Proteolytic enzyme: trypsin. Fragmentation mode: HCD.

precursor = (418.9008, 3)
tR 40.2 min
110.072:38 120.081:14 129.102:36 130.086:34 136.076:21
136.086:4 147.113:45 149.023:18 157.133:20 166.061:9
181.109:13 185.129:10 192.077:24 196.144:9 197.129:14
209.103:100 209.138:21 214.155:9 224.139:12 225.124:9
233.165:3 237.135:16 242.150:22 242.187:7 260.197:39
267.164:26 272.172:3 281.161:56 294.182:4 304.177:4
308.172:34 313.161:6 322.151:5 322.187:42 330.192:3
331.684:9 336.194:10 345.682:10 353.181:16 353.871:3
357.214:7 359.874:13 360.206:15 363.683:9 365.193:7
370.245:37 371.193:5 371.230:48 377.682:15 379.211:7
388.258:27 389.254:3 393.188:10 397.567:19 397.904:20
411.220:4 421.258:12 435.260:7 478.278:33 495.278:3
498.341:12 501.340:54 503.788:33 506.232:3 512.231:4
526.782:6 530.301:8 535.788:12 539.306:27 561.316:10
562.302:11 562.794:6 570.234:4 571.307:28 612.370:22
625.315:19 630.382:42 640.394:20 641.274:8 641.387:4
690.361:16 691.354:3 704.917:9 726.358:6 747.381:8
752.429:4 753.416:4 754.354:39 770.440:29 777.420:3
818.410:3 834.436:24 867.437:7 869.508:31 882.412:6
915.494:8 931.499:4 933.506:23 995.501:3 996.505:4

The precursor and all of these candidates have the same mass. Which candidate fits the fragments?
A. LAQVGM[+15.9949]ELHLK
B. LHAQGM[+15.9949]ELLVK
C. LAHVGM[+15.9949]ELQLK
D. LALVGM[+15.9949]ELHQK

It is C, LAHVGM[+15.9949]ELQLK. Looking at matched b and y ions, we get 6 for A, 4 for B, 20 for C and 4 for D.

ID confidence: high
Interpreted peaks:
mz,ion
147.113,y1
260.197,y2
388.258,y3
501.340,y4
630.382,y5
777.420,y6
834.436,y7
933.506,y8
535.788,y9 2+
571.307,y10 2+
185.129,b2
322.187,b3
421.258,b4
478.278,b5
625.315,b6
313.161,b6 2+
754.354,b7
377.682,b7 2+
867.437,b8
995.501,b9
129.102,y1-H2O
130.086,y1-NH3
242.187,y2-H2O
370.245,y3-H2O
371.230,y3-NH3
612.370,y5-H2O
770.440,y7-CH4SO
869.508,y8-CH4SO
915.494,y8-H2O
503.788,y9-CH4SO 2+
526.782,y9-H2O 2+
539.306,y10-CH4SO 2+
562.302,y10-H2O 2+
562.794,y10-NH3 2+
304.177,b3-H2O
561.316,b6-CH4SO
690.361,b7-CH4SO
931.499,b9-CH4SO
157.133,a2
726.358,a7
397.567,p-CH4SO 3+
181.109,internal-AH-CO
209.103,internal-AH
209.138,internal-HV-CO
214.155,internal-LQ-CO
237.135,internal-HV
242.150,internal-LQ
308.172,internal-AHV
353.181,internal-ELQ-H2O
365.193,internal-AHVG
371.193,internal-ELQ
110.072,immonium H
397.904,p-CH4SO 3+ 13C
996.505,b9 13C